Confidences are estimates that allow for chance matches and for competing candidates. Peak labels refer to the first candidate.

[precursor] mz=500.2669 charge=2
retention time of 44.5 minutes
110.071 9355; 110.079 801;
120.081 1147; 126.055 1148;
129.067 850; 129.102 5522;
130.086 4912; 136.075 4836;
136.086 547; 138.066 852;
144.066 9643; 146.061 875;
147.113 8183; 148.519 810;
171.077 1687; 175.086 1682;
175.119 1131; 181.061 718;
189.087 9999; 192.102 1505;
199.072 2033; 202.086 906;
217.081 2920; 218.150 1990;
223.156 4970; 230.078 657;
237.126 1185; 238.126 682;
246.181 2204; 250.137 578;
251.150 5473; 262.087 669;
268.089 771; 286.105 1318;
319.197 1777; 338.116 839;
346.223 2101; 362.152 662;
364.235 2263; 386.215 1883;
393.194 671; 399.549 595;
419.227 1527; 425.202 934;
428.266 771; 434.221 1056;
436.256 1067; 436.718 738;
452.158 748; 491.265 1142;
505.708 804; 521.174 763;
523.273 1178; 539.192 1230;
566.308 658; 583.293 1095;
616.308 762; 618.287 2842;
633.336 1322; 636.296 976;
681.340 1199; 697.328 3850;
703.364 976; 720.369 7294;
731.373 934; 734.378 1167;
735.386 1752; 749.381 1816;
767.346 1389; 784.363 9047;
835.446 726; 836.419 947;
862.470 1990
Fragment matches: [(147.113, "y(1) +K"), (218.150, "y(2) +A"), (319.197, "y(3) +T"), (434.221, "y(4) +D"), (636.296, "y(5) +W(ox)"), (749.381, "y(6) +I"), (862.470, "y(7) +L"), (251.150, "b(2) +HL"), (364.235, "b(3) +I"), (566.308, "b(4) +W(ox)"), (681.340, "b(5) +D"), (129.102, "y(1)-18"), (130.086, "y(1)-17"), (618.287, "y(5)-18"), (731.373, "y(6)-18"), (346.223, "b(3)-18"), (223.156, "a(2)"), (491.265, "prec-18^2"), (110.071, "imm. H")]
Plausible peptides:
  HLIW(ox)DTAK [0.90]
Theoretical neutral mass: 998.5185 Da | Precursor mass error: +0.7 ppm | Share of listed intensity explained: 38% | Bond coverage: 7 of 7 | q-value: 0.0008 | From protein: Succinate dehydrogenase [ubiquinone] cytochrome b subunit, mitochondrial (SDH3, P33421) | Protein's organism: Saccharomyces cerevisiae | Measured neutral mass: 998.519 Da | Order not fixed by the main ion series: none

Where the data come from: Material from Saccharomyces cerevisiae was analysed. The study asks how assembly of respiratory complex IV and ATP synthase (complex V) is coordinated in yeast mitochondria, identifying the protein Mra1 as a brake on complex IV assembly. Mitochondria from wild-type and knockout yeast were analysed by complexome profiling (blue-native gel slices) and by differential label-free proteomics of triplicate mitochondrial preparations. The sample: material: mitochondria. The enzyme used for digestion was trypsin. Source instrument: Orbitrap Exploris 480.